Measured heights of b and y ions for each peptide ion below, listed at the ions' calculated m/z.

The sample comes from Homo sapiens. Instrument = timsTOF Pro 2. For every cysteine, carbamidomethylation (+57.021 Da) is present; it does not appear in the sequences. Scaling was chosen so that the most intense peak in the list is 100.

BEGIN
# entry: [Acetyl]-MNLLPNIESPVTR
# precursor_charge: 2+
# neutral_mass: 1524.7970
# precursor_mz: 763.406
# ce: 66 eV
| # | MZ | RA % | Annotation |
| :--- | :--- | :--- | :--- |
| 1 | 174.058 | 10.4 | b1 |
| 2 | 175.119 | 12.1 | y1 |
| 3 | 276.167 | 11.7 | y2 |
| 4 | 288.101 | 59.2 | b2 |
| 5 | 375.235 | 10.6 | y3 |
| 6 | 401.185 | 29.3 | b3 |
| 7 | 472.288 | 11.9 | y4 |
| 8 | 514.269 | 4.1 | b4 |
| 9 | 559.320 | 11.5 | y5 |
| 10 | 611.322 | 13.7 | b5 |
| 11 | 688.362 | 17.7 | y6 |
| 12 | 801.446 | 13.7 | y7 |
| 13 | 838.449 | 4.9 | b7 |
| 14 | 915.489 | 18.2 | y8 |
| 15 | 1012.542 | 100.0 | y9 |
| 16 | 1054.524 | 6.6 | b9 |
| 17 | 1125.626 | 8.4 | y10 |
| 18 | 1151.577 | 10.8 | b10 |
| 19 | 1238.710 | 4.5 | y11 |
| 20 | 1250.645 | 1.5 | b11 |
END

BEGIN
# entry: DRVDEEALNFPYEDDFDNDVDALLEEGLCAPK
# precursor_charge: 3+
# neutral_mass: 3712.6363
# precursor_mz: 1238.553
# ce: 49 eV
| # | MZ | RA % | Annotation |
| :--- | :--- | :--- | :--- |
| 1 | 147.113 | 100.0 | y1 |
| 2 | 475.233 | 55.6 | y4 |
| 3 | 486.231 | 72.2 | b4 |
| 4 | 565.300 | 75.5 | y10 2+ |
| 5 | 588.317 | 37.8 | y5 |
| 6 | 615.273 | 40.0 | b5 |
| 7 | 645.339 | 56.7 | y6 |
| 8 | 744.316 | 47.8 | b6 |
| 9 | 774.381 | 44.4 | y7 |
| 10 | 815.353 | 26.7 | b7 |
| 11 | 903.424 | 81.1 | y8 |
| 12 | 928.437 | 42.2 | b8 |
| 13 | 1016.508 | 66.7 | y9 |
| 14 | 1042.480 | 38.9 | b9 |
| 15 | 1129.592 | 35.5 | y10 |
| 16 | 1189.548 | 40.0 | b10 |
| 17 | 1200.629 | 43.3 | y11 |
| 18 | 1263.055 | 67.8 | y22 2+ |
| 19 | 1315.656 | 10.0 | y12 |
| 20 | 1336.589 | 51.1 | y23 2+ |
| 21 | 1414.725 | 56.7 | y13 |
| 22 | 1578.707 | 11.1 | b13 |
| 23 | 1643.795 | 12.2 | y15 |
| 24 | 1693.734 | 10.0 | b14 |
| 25 | 1758.821 | 10.0 | y16 |
| 26 | 1808.761 | 24.4 | b15 |
END

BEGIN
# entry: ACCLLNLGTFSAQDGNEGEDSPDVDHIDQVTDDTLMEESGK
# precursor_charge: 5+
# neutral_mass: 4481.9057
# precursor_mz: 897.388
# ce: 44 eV
| # | MZ | RA % | Annotation |
| :--- | :--- | :--- | :--- |
| 1 | 147.113 | 100.0 | y1 |
| 2 | 392.106 | 54.3 | b3 |
| 3 | 680.292 | 53.7 | y6 |
| 4 | 902.422 | 29.8 | b8 |
| 5 | 1124.478 | 32.4 | y10 |
| 6 | 1225.525 | 64.9 | y11 |
| 7 | 1237.570 | 29.2 | b11 |
| 8 | 1551.693 | 15.9 | b14 |
| 9 | 1567.679 | 43.0 | y14 |
| 10 | 1908.822 | 11.9 | b18 |
END

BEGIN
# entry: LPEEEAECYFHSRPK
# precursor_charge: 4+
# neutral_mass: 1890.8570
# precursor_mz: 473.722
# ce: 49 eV
| # | MZ | RA % | Annotation |
| :--- | :--- | :--- | :--- |
| 1 | 211.144 | 66.7 | b2 |
| 2 | 244.166 | 74.8 | y2 |
| 3 | 312.682 | 70.7 | y5 2+ |
| 4 | 340.187 | 68.7 | b3 |
| 5 | 469.229 | 64.6 | b4 |
| 6 | 487.299 | 55.6 | y4 |
| 7 | 598.272 | 65.7 | b5 |
| 8 | 624.358 | 100.0 | y5 |
| 9 | 771.426 | 82.8 | y6 |
| 10 | 934.489 | 41.4 | y7 |
END

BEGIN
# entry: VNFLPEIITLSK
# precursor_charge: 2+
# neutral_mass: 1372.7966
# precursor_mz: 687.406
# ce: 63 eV
| # | MZ | RA % | Annotation |
| :--- | :--- | :--- | :--- |
| 1 | 214.119 | 100.0 | b2 |
| 2 | 234.145 | 32.1 | y2 |
| 3 | 347.229 | 23.1 | y3 |
| 4 | 361.187 | 27.9 | b3 |
| 5 | 448.277 | 38.2 | y4 |
| 6 | 474.271 | 13.8 | b4 |
| 7 | 561.361 | 15.9 | y5 |
| 8 | 674.445 | 12.5 | y6 |
| 9 | 803.487 | 52.5 | y7 |
| 10 | 900.540 | 52.5 | y8 |
| 11 | 1013.624 | 12.7 | y9 |
| 12 | 1160.693 | 31.3 | y10 |
| 13 | 1274.735 | 10.9 | y11 |
END